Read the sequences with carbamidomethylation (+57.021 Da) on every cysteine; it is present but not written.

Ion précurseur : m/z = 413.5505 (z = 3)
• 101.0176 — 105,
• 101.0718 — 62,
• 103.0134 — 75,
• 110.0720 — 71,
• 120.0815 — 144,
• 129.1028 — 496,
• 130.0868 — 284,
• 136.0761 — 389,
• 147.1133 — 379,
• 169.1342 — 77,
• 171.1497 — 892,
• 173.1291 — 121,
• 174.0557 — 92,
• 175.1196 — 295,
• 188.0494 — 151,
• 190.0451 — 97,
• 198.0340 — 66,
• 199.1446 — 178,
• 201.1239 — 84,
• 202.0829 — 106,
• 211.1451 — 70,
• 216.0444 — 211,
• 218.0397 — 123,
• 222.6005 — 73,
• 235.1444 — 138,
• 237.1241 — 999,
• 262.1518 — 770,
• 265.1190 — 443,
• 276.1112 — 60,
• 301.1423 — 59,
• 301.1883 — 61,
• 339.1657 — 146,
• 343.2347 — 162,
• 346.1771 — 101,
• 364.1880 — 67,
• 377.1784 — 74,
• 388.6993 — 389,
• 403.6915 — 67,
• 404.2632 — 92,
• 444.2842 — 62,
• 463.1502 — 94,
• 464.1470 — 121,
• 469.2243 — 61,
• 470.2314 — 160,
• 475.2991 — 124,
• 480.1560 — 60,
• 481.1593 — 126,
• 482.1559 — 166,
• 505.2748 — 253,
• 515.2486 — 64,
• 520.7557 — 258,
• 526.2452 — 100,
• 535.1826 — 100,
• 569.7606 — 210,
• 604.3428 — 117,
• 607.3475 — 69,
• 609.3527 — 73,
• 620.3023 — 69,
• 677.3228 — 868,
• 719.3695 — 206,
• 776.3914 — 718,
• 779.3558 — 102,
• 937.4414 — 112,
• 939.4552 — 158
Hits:
1) VVTYVGDKDSR (99%)
Mods: none | Formula: C53H87N15O19 | Theoretical neutral mass: 1237.6303 Da | Error: -0.5 ppm | Matched intensity: 58% | Protein match: Chromodomain-helicase-DNA-binding protein 4 (CHD4, Q14839) | Position in protein: 803-813 | Neutral mass: 1237.630 Da | Residues the ladder does not order: none
Fragment annotation: 136.0761 is imm. Y, 171.1497 is a2, 173.1291 is internal-VT-CO, 175.1196 is y1, 199.1446 is b2, 201.1239 is internal-VT, 237.1241 is internal-TY-CO, 262.1518 is y2, 265.1190 is internal-TY, 339.1657 is y6^2, 346.1771 is internal-VTY-H2O, 364.1880 is internal-VTY, 377.1784 is y3, 388.6993 is y7^2, 470.2314 is y8^2, 505.2748 is y4, 520.7557 is y9^2, 620.3023 is y5, 677.3228 is y6, 776.3914 is y7, 939.4552 is y8

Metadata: The sample originates from Homo sapiens. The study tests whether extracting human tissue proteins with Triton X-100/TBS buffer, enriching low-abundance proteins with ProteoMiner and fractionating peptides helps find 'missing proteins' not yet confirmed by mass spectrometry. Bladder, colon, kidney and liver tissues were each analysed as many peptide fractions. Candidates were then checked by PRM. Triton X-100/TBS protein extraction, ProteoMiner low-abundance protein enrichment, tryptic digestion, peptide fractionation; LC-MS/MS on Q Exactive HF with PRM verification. Sample details: material: bladder tissue; method: LC-MS/MS, Q Exactive HF. Fragmentation was done with HCD.